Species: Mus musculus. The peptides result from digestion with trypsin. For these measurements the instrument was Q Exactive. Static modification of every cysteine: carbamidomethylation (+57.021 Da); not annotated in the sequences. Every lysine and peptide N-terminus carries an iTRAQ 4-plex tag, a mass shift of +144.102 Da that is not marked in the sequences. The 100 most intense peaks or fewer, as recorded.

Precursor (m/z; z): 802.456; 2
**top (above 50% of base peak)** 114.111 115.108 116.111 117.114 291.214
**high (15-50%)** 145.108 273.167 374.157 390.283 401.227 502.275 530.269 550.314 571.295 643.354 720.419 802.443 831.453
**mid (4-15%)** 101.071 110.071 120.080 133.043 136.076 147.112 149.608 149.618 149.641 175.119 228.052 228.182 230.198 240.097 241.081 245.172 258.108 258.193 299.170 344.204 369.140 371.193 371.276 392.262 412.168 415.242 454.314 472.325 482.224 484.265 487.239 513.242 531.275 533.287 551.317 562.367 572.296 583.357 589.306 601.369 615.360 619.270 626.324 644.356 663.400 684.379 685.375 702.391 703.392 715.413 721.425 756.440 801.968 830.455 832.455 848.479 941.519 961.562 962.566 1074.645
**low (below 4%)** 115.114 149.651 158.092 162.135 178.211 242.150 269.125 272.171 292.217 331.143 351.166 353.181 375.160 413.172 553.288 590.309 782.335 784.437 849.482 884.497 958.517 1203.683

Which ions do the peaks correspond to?
  101.071 immonium Q
  114.111 tag reporter
  115.108 tag reporter
  115.114 tag reporter
  116.111 tag reporter
  117.114 tag reporter
  133.043 immonium C(cam)
  145.108 intact tag
  240.097 internal QE-H2O
  242.150 internal IQ
  245.172 a1
  258.108 internal QE
  273.167 b1
  291.214 y1
  292.217 y1 isotope
  299.170 internal IQG
  331.143 internal GIC
  353.181 internal QEL-H2O
  371.193 internal QEL
  390.283 y2
  401.227 b2
  502.275 a3
  513.242 b3-NH3
  530.269 b3
  531.275 b3 isotope
  533.287 y3-NH3
  550.314 y3
  551.317 y3 isotope
  615.360 a4
  626.324 b4-NH3
  643.354 b4
  644.356 b4 isotope
  663.400 y4
  720.419 y5
  721.425 y5 isotope
  756.440 b5
  831.453 y6-NH3
  832.455 y6-NH3 isotope
  848.479 y6
  849.482 y6 isotope
  884.497 b6
  941.519 b7
  961.562 y7
  962.566 y7 isotope
  1074.645 y8
  1203.683 y9

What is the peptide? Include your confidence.
QQELIQGICVK, probability 99%

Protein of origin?
Sideroflexin-2 (Sfxn2, Q925N2), residues 197 to 207.

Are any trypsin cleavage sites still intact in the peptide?
Zero missed sites.

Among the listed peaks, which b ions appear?
b1, b2, b3, b4, b5, b6 and b7.